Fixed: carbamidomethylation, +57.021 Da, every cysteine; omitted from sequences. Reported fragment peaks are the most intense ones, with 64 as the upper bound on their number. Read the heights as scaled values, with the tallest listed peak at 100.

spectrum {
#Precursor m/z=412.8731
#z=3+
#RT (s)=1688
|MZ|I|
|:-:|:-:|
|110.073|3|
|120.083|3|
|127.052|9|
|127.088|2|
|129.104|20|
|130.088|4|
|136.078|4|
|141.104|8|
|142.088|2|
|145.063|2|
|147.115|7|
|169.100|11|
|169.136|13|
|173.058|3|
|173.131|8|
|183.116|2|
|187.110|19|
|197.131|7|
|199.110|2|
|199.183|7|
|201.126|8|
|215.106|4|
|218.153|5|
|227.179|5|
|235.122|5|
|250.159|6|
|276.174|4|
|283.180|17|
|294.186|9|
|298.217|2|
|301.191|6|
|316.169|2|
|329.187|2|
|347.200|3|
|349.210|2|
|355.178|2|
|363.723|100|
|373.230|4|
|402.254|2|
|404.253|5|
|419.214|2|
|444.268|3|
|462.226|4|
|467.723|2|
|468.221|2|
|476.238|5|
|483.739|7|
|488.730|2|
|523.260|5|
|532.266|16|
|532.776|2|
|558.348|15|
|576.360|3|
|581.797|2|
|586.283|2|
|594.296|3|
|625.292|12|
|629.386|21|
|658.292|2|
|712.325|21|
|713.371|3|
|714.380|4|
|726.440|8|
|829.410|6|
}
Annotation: [(147.115, "y1"), (294.186, "y2"), (523.260, "y4"), (594.296, "y5"), (419.214, "y7++"), (476.238, "y8++"), (532.776, "y9++"), (173.058, "b2"), (129.104, "y1-H2O"), (130.088, "y1-NH3"), (276.174, "y2-H2O"), (467.723, "y8-NH3++"), (145.063, "a2"), (120.083, "immonium F"), (468.221, "y8-NH3++ M+1")]
Possible identities:
- GDINDKANDFK (90%)
Chemical formula: C52H81N15O20 | Calculated monoisotopic mass: 1235.5782 Da | Precursor mass error: +15.5 ppm | Matched intensity: 15% | Bonds covered: 7 of 10 | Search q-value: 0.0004 | Neutral mass: 1235.597 Da

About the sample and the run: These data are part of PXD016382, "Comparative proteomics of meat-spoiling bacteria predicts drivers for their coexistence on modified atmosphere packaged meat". The sample: material: bacterial cells; medium: meat simulation medium; time: exponential growth phase. Proteolysis: trypsin. The mass spectrometer used was Q Exactive HF-X, with HCD as the fragmentation method.